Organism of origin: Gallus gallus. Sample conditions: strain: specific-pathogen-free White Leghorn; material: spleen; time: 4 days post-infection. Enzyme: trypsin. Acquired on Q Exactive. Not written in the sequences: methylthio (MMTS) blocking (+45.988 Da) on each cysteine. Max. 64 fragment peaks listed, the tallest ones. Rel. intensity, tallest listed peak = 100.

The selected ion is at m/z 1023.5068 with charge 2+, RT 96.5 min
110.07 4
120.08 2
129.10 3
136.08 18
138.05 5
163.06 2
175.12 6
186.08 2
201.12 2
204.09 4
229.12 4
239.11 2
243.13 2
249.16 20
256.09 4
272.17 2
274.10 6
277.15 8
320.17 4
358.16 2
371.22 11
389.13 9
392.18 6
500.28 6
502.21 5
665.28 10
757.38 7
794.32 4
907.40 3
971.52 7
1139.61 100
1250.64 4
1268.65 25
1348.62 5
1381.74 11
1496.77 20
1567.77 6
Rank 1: YIDSADLEPATLQEEPVR
Reliability: confident, 99%
Other contenders: none in contention
Theoretical neutral mass: 2044.9953 Da; Intensity explained: 83%; Cleavages seen: 10 of 17; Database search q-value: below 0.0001; Protein: CTP synthase (CTPS1, A0A8V0YQ26); Protein positions: 364-381; Stretches of unproven order: Y1-I2, S4-A5, P9-A10, T11-L12, Q13-E14, E15-V17
What each peak is: [(136.08, "imm(Y)"), (175.12, "y1+"), (201.12, "int ID-CO"), (229.12, "int ID"), (243.13, "int LE"), (249.16, "a2+"), (256.09, "int DSA-H2O"), (274.10, "int DSA"), (277.15, "b2+"), (358.16, "int DLE"), (389.13, "int DSAD"), (392.18, "b3+"), (500.28, "y4+"), (665.28, "b6+"), (757.38, "y6+"), (907.40, "b8+"), (971.52, "y8+"), (1139.61, "y10+"), (1250.64, "y11-H2O+"), (1268.65, "y11+"), (1381.74, "y12+"), (1496.77, "y13+")]